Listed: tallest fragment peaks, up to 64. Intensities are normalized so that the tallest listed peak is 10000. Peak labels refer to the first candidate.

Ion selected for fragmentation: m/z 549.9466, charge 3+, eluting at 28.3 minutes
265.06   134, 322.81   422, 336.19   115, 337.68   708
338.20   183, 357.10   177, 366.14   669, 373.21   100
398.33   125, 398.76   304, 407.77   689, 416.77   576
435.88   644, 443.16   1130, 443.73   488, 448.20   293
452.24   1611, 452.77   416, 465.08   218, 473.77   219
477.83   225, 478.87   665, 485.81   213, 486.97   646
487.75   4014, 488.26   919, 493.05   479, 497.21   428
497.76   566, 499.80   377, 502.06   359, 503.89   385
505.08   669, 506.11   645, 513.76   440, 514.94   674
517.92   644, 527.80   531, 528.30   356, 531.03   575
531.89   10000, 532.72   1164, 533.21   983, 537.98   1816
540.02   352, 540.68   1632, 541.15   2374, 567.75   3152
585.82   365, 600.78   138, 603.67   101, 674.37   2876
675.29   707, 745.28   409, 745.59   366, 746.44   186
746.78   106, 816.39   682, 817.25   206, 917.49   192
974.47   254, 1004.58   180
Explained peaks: y4 (448.20), y6 +PE (674.37), y6^2 (337.68), y7 +A (745.28), y8 +A (816.39), y9 +T (917.49), y10 +S (1004.58), b6^2 (452.24), b7 +A (974.47), b7^2 (487.75), b6-18^2 (443.16), y6 iso1 (675.29), y8 iso1 (817.25)
Best candidate: (tmtpro)-SHDSTAAPETTAR
Probability: 99%
Next best: none
Monoisotopic mass: 1646.8185 Da
Bonds covered: 6 of 12
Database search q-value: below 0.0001
Species: Streptomyces formicae
Observed mass: 1646.818 Da

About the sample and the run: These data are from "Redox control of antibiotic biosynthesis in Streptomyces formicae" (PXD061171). Origin (species): Streptomyces formicae. Sample conditions: material: whole-cell biomass; medium: SFM agar; time: 5 days growth. Digestion was done with trypsin. Fragmentation: CID; instrument: Orbitrap Eclipse. MS2 resolution: low (0.5 m/z tolerance).